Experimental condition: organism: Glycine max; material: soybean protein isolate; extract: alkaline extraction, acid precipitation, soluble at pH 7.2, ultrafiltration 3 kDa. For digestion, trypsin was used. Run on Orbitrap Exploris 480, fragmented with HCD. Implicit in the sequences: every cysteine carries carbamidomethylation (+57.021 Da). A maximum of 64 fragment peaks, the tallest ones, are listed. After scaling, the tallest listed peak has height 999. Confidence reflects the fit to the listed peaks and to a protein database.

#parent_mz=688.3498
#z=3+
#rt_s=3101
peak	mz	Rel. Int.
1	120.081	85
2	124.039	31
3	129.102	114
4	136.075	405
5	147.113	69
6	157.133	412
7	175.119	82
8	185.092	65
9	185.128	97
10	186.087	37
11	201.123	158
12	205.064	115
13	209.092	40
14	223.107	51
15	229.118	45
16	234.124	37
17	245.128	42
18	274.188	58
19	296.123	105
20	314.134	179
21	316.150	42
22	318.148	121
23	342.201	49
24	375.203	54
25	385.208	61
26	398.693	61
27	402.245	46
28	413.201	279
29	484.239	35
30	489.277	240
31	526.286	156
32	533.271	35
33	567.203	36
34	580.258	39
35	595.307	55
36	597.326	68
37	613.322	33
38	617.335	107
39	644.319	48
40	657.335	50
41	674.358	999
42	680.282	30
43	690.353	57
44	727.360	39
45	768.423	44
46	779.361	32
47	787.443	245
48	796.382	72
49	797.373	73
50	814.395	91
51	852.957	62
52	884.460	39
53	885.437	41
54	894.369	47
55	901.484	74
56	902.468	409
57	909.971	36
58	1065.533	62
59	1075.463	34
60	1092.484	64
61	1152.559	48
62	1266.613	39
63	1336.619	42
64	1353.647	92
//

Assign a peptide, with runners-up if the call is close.
* AIPSEVLSNSYN[+0.9840]LGQSQVR - near certain, 99%

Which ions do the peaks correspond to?
136.075 = immonium Y; 157.133 = a2; 175.119 = y1; 185.092 = internal PS; 185.128 = b2; 186.087 = internal GQ; 201.123 = internal LS; 229.118 = internal EV; 274.188 = y2; 296.123 = internal PSE-H2O; 314.134 = internal PSE; 316.150 = internal SEV; 342.201 = internal EVL; 402.245 = y3; 413.201 = internal PSEV; 489.277 = y4; 526.286 = internal PSEVL; 533.271 = y9++; 597.326 = b6; 613.322 = internal PSEVLS; 617.335 = y5; 657.335 = y6-NH3; 674.358 = y6; 787.443 = y7; 884.460 = y8-H2O; 885.437 = y8-NH3; 902.468 = y8; 1065.533 = y9; 1152.559 = y10; 1266.613 = y11; 1336.619 = y12-NH3; 1353.647 = y12

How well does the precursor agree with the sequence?
m/z calculated: 688.3516. Resulting error: -2.7 ppm.